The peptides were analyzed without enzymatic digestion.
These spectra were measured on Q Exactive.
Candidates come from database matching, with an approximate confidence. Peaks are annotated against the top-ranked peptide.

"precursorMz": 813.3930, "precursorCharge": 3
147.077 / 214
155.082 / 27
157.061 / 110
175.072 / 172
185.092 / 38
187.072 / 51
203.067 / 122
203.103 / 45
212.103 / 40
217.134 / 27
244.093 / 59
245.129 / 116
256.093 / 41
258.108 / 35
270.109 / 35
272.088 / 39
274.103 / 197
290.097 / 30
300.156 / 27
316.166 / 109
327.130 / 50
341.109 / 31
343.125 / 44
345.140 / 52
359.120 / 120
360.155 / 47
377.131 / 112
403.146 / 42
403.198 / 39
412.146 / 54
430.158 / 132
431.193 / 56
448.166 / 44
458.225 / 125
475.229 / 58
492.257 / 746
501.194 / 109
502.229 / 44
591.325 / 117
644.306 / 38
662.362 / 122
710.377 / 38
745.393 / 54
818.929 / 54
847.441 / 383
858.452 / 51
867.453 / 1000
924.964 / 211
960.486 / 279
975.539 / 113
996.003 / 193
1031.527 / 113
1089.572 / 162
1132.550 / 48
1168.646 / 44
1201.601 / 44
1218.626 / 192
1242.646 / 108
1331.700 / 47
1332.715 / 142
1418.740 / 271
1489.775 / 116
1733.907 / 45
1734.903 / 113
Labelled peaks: 147.077 (a2); 157.061 (b2-H2O); 175.072 (b2); 187.072 (internal DA); 203.067 (internal SD); 217.134 (internal PF-CO); 244.093 (b3-H2O); 245.129 (internal PF); 256.093 (internal SDA-H2O); 258.108 (internal DAA); 272.088 (internal SSD-H2O); 274.103 (internal SDA); 290.097 (internal SSD); 316.166 (internal PFA); 345.140 (internal SDAA); 359.120 (b4-H2O); 360.155 (internal DPF); 377.131 (b4); 403.198 (internal PFAS); 430.158 (b5-H2O); 431.193 (internal ADPF); 448.166 (b5); 475.229 (y4-NH3); 492.257 (y4); 501.194 (b6-H2O); 591.325 (y5); 662.362 (y6); 745.393 (y14++); 818.929 (y15++); 847.441 (y8); 858.452 (y16-H2O++); 867.453 (y16++); 924.964 (y17++); 960.486 (y18++); 975.539 (y9); 996.003 (y19++); 1031.527 (y20++); 1089.572 (y10); 1132.550 (y22++); 1201.601 (y11-NH3); 1218.626 (y11); 1331.700 (y12); 1418.740 (y13); 1489.775 (y14); 1733.907 (y16)
Call: SSSDAAADPFASLENKGQAVPRGY
Match probability: 0.99
Mods: none | Monoisotopic mass: 2437.1510 Da | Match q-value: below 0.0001 | Taxon: Mus musculus | Stretches of unproven order: S3-D4, G17-Q18, P21-Y24